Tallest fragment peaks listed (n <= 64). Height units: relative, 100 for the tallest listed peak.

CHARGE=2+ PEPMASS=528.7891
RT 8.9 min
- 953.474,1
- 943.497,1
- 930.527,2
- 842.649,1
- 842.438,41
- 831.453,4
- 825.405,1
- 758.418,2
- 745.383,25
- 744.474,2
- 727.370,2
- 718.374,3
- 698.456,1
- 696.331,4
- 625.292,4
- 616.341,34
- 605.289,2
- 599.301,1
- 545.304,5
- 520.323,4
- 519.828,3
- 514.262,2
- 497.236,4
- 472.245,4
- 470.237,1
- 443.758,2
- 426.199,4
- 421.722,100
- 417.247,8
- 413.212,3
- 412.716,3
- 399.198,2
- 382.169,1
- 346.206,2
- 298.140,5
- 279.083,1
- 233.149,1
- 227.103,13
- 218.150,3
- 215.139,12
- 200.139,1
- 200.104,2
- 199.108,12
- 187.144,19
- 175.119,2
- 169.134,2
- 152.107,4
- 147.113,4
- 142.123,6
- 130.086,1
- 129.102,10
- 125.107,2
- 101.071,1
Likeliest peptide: LTPEAQAQAK
Confidence in the match: very strong, 99%
Modifications: none
Calculated mass: 1055.5611 Da
Mass error: +2.4 ppm
Explained intensity: 85%
Backbone bonds with an ion: 9 of 9
Species: Akkermansia muciniphila
Observed mass: 1055.564 Da
Residues whose order the peaks leave open: none
Peak annotations:
| m/z | ion |
|---|---|
| 421.722 | y8^2 |
| 842.438 | y8 |
| 616.341 | y6 |
| 745.383 | y7 |
| 187.144 | a2 |
| 227.103 | internal PE |
| 199.108 | internal TP |
| 215.139 | b2 |
| 129.102 | y1-H2O |
| 417.247 | y4 |
| 545.304 | y5 |
| 298.140 | internal PEA |
| 426.199 | internal PEAQ |
| 472.245 | y9^2 |
| 147.113 | y1 |
| 625.292 | internal PEAQAQ |
| 497.236 | internal PEAQA |
| 218.150 | y2 |
| 412.716 | y8-H2O^2 |
| 413.212 | y8-NH3^2 |
| 727.370 | y7-H2O |
| 346.206 | y3 |
| 200.104 | internal AQ |
| 399.198 | internal AQAQ |
| 101.071 | immonium Q |
| 130.086 | y1-NH3 |
| 200.139 | y2-H2O |
| 825.405 | y8-NH3 |

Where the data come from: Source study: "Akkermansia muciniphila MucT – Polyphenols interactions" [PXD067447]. The sample comes from Akkermansia muciniphila ATCC BAA-835. Sample conditions: strain: MucT (ATCC BAA-835); material: cells; medium: basal medium; treatment: vehicle control; time: 12 h. The protease used was trypsin. MS instrument: Orbitrap Exploris 480 | fragmentation: HCD.